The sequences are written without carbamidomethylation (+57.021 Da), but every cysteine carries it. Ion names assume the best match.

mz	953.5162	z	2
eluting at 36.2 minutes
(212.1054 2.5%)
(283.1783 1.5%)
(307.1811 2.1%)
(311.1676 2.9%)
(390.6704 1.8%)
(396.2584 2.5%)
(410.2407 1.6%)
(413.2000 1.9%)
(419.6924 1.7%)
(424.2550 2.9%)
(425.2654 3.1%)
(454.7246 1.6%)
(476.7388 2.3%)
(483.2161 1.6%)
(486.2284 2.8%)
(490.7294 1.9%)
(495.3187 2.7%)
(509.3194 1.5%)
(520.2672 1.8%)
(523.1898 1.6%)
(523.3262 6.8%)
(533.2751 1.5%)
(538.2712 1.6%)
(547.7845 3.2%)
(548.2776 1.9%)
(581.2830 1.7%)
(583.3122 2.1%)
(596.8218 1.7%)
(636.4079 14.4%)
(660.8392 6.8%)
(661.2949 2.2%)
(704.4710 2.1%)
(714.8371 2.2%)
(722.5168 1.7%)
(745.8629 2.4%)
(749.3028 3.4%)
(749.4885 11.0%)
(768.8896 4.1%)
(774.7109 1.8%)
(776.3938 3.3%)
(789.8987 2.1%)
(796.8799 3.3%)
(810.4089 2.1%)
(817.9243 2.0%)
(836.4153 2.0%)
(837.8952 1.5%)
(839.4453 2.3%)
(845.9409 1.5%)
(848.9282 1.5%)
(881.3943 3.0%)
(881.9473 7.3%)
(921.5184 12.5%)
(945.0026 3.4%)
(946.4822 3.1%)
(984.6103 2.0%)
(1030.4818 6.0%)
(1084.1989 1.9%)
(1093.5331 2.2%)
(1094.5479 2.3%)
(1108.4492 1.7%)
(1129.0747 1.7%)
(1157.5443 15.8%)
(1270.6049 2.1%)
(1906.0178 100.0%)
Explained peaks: y8 (776.3938), y11 (1157.5443), y12 (1270.6049), b4 (424.2550), b5 (523.3262), b6 (636.4079), b7 (749.4885), y11-CH4SO (1093.5331), y16-H2O++ (839.4453), b3-H2O (307.1811), a4 (396.2584), p-CH4SO++ (921.5184), p-NH3++ (945.0026), p (1906.0178), int(PNVV) (410.2407)
Possible sequences:
1. LPNVVLLPHM(+15.99)GSATVEGR, 0.90
Mods: oxidation on M10; Monoisotopic mass: 1905.0142 Da; Intensity explained: 61%; Bonds covered: 5 of 17; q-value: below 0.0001; From protein: Gluconate 2-dehydrogenase/glyoxylate reductase/hydroxypyruvate reductase (CCNA_03838, A0A0H3CE75); Stretches of unproven order: L1-V4, P8-M10, G11-R18

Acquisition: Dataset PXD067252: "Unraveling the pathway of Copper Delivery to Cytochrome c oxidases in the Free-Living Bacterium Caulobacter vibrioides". The sample is from Caulobacter vibrioides NA1000. Sample conditions: strain: NA1000; material: whole cells. Protease: trypsin. Spectra from timsTOF Pro.